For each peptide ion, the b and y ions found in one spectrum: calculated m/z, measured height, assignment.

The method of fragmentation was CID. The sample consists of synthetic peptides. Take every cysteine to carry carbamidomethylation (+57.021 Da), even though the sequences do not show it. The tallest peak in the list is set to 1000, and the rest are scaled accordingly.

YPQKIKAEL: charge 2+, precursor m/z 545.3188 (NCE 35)
261.145[70](y_2) 332.182[30](y_3) 379.732[10](b_6 2+) 389.182[60](b_3)
415.250[60](b_7 2+) 460.277[110](y_4) 463.787[1000](y_8 2+) 479.771[420](b_8 2+)
517.277[60](b_4) 573.361[140](y_5) 630.361[70](b_5) 701.456[170](y_6)
758.456[90](b_6) 829.514[170](y_7) 926.567[30](y_8) 958.536[20](b_8)

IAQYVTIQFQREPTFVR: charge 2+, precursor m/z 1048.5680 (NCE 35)
313.187[50](b_3) 421.256[40](y_3) 476.250[40](b_4) 522.303[20](y_4)
575.319[90](b_5) 590.317[30](y_9 2+) 619.356[1000](y_5) 654.346[50](y_10 2+)
676.366[50](b_6) 710.888[60](y_11 2+) 739.394[20](b_12 2+) 748.399[230](y_6)
761.412[40](y_12 2+) 789.451[50](b_7) 810.946[40](y_13 2+) 838.444[30](b_14 2+)
892.478[120](y_14 2+) 904.500[70](y_7) 911.978[20](b_15 2+) 917.509[80](b_8)
956.507[110](y_15 2+) 961.512[50](b_16 2+) 992.026[60](y_16 2+) 1032.558[100](y_8)
1064.578[30](b_9) 1179.627[40](y_9) 1192.636[20](b_10) 1307.686[40](y_10)
1348.737[200](b_11) 1420.770[50](y_11) 1477.780[1000](b_12) 1521.817[30](y_12)
1574.833[10](b_13) 1675.880[60](b_14) 1822.949[70](b_15) 1922.017[340](b_16)

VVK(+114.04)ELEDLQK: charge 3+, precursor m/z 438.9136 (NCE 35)
147.113[30](y_1) 199.144[120](b_2) 252.145[10](y_4 2+) 285.666[30](b_4 2+)
316.666[20](y_5 2+) 342.208[100](b_5 2+) 373.208[80](y_6 2+) 388.255[40](y_3)
406.729[110](b_6 2+) 464.243[10](b_7 2+) 503.282[170](y_4) 520.785[30](b_8 2+)
558.798[1000](y_8 2+) 570.325[40](b_4) 584.814[40](b_9 2+) 608.333[110](y_9 2+)
632.325[150](y_5) 683.409[20](b_5) 745.409[30](y_6)

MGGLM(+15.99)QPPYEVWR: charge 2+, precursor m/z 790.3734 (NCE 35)
359.175[10](b_4) 361.198[60](y_2) 460.267[60](y_3) 473.743[10](y_7 2+)
506.210[50](b_5) 589.309[80](y_4) 611.290[60](y_9 2+) 634.269[210](b_6)
667.832[20](y_10 2+) 696.342[40](y_11 2+) 724.853[40](y_12 2+) 731.321[30](b_7)
849.425[80](y_6) 946.478[1000](y_7) 991.438[50](b_9) 1074.537[180](y_8)
1120.480[40](b_10) 1219.549[70](b_11) 1221.572[70](y_9) 1405.628[30](b_12)

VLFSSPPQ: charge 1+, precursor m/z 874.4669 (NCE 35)
244.129[10](y_2) 341.182[1000](y_3) 428.214[90](y_4) 515.246[20](y_5)
631.345[40](b_6) 662.314[90](y_6) 728.398[20](b_7)